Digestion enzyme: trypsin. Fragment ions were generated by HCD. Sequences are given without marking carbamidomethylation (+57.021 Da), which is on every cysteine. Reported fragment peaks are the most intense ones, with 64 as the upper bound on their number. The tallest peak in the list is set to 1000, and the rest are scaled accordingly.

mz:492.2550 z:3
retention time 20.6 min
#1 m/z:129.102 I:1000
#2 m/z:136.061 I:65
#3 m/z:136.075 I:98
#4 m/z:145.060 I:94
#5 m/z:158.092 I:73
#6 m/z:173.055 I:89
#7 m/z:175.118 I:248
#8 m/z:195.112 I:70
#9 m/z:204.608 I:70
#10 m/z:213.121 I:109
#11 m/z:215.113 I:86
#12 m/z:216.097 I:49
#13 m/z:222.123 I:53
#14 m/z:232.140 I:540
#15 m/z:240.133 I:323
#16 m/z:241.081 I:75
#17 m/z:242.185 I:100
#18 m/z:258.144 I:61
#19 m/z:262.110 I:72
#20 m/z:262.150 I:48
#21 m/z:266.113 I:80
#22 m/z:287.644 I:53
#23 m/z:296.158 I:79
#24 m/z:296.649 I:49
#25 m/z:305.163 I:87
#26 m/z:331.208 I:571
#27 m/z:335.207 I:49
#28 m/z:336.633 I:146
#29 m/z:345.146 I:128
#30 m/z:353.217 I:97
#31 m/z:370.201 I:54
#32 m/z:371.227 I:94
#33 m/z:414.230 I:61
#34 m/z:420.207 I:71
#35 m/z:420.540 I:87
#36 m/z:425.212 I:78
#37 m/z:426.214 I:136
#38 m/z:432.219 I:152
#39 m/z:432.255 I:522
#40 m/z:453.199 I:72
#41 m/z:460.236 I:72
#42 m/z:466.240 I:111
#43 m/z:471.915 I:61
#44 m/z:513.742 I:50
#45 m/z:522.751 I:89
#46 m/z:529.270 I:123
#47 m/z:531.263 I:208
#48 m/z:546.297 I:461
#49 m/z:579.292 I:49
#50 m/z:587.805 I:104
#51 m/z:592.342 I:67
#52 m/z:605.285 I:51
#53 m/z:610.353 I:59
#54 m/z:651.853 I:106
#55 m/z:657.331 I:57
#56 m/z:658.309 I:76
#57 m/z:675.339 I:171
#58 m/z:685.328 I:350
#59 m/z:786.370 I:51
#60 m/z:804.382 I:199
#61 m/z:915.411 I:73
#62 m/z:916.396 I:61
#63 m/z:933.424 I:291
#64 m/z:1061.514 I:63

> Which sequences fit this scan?
(carb)-EKLKEEENTVGR (secure, 99%)

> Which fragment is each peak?
y1 175.118, y2 232.140, y3 331.208, y4 432.255, y5 546.297, y6 675.339, y7 804.382, y8 933.424, y9 1061.514, y9 2+ 531.263, y10 2+ 587.805, y11 2+ 651.853, b1 173.055, b3 414.230, y1-NH3 158.092, y2-NH3 215.113, y5-NH3 529.270, y6-H2O 657.331, y6-NH3 658.309, y7-H2O 786.370, y8-H2O 915.411, y8-NH3 916.396, y9-NH3 2+ 522.751, y10-NH3 2+ 579.292, b8-NH3 2+ 513.742, a1 145.060, internal NT 216.097, internal KE-H2O 240.133, internal KL 242.185, internal KE 258.144, internal LKE-H2O 353.217, internal LKE 371.227

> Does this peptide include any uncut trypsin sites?
Missed cleavage count: 2; located after K2 and K4.

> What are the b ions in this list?
b1 and b3.

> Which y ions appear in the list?
y1, y2, y3, y4, y5, y6, y7, y8, y9, y10 and y11.